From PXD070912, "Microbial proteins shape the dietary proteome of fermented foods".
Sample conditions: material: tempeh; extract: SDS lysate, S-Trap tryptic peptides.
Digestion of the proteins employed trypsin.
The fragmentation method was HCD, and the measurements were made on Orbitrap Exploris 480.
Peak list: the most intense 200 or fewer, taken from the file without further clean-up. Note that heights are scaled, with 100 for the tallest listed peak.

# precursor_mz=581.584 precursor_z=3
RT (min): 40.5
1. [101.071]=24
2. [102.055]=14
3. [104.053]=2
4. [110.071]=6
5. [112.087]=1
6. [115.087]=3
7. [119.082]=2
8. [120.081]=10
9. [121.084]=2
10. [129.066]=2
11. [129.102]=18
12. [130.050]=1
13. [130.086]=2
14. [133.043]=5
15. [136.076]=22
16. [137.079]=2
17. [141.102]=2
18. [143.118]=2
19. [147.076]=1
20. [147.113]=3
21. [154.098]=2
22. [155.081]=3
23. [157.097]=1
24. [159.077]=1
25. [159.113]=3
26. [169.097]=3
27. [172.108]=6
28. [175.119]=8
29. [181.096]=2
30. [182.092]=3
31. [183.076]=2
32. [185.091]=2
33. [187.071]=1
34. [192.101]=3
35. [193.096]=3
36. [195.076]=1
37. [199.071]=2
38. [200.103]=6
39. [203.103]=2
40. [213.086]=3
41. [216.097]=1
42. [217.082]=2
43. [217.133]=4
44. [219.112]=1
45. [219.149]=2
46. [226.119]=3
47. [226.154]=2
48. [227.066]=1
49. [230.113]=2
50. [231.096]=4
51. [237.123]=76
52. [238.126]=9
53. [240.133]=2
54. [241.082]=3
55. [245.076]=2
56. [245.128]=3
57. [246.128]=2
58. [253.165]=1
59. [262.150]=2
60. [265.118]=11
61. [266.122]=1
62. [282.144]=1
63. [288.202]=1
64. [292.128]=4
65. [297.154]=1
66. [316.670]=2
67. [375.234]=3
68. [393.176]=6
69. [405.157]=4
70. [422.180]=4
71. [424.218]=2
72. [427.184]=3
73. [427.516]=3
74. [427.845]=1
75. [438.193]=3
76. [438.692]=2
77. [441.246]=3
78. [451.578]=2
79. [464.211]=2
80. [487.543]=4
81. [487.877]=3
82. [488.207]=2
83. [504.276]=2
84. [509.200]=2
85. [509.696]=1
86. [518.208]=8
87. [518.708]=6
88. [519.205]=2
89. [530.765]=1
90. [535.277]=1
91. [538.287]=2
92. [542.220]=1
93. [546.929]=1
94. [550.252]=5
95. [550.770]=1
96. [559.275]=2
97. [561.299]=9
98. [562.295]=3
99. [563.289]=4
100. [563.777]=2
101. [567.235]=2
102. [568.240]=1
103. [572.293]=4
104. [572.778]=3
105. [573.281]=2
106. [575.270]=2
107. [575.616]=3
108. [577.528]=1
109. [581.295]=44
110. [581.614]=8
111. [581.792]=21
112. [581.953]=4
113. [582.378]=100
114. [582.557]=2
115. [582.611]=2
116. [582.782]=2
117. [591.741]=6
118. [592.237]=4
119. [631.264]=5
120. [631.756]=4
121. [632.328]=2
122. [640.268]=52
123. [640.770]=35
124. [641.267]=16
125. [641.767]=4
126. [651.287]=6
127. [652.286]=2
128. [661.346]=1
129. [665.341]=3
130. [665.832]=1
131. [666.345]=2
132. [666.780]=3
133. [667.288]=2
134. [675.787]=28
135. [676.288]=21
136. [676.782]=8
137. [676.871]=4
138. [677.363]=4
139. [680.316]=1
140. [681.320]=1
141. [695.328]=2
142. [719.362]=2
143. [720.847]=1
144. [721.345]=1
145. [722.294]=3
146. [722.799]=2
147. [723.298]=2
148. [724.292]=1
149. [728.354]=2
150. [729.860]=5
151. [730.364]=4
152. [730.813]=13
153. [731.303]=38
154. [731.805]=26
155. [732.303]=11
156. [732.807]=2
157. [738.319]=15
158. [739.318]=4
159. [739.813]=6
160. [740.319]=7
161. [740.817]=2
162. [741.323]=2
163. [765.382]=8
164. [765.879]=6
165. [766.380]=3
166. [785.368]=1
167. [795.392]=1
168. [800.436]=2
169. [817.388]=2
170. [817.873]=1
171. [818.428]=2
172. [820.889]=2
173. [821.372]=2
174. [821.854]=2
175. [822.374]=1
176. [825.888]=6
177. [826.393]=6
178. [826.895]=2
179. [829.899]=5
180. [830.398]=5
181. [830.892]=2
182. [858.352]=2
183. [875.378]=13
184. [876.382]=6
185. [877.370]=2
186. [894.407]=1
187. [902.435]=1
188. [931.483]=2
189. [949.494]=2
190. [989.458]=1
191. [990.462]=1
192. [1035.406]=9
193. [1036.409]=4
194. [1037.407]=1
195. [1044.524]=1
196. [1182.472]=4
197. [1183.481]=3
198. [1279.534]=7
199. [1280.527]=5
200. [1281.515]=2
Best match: TYQAPFC[+57.0215]HSTQC[+57.0215]SR - very high
Mods: carbamidomethylation on C7 and carbamidomethylation on C12
Elemental formula: C72H107N23O24S2
Monoisotopic mass: 1741.7301 Da
Intensity explained: 55%
Cleavages seen: 11 of 13
Neutral mass: 1741.730 Da
Order not shown by the fragments: T1-Y2, T10-Q11
Explained peaks: 175.119: y1, 262.150: y2, 422.180: y3, 651.287: y5, 738.319: y6, 875.378: y7, 438.193: y7++, 1035.406: y8, 518.208: y8++, 1182.472: y9, 591.741: y9++, 1279.534: y10, 640.268: y10++, 675.787: y11++, 739.813: y12++, 265.118: b2, 393.176: b3, 464.211: b4, 405.157: y3-NH3, 858.352: y7-NH3, 509.200: y8-H2O++, 631.264: y10-H2O++, 631.756: y10-NH3++, 666.780: y11-H2O++, 730.813: y12-H2O++, 731.303: y12-NH3++, 237.123: a2, 141.102: AP-CO internal, 169.097: AP internal, 172.108: QA-CO internal, 200.103: QA internal, 217.133: PF-CO internal, 230.113: TQ internal, 245.128: PF internal, 292.128: YQ internal, 297.154: QAP internal, 542.220: PFC[+57.0215]H internal, 101.071: immonium Q, 110.071: immonium H, 112.087: immonium R-NH3, 120.081: immonium F, 133.043: immonium C(cam), 136.076: immonium Y, 121.084: immonium F isotope, 137.079: immonium Y isotope, 238.126: a2 isotope, 266.122: b2 isotope, 438.692: y7++ isotope, 518.708: y8++ isotope, 519.205: y8++ 2nd isotope, 592.237: y9++ isotope, 640.770: y10++ isotope, 641.267: y10++ 2nd isotope, 641.767: y10++ 3rd isotope, 652.286: y5 isotope, 667.288: y11-H2O++ isotope, 676.288: y11++ isotope, 731.805: y12-NH3++ isotope, 732.303: y12-NH3++ 2nd isotope, 732.807: y12-NH3++ 3rd isotope, 739.318: y6 isotope, 740.319: y12++ isotope, 740.817: y12++ 2nd isotope, 741.323: y12++ 3rd isotope, 876.382: y7 isotope, 1036.409: y8 isotope, 1037.407: y8 2nd isotope, 1183.481: y9 isotope, 1280.527: y10 isotope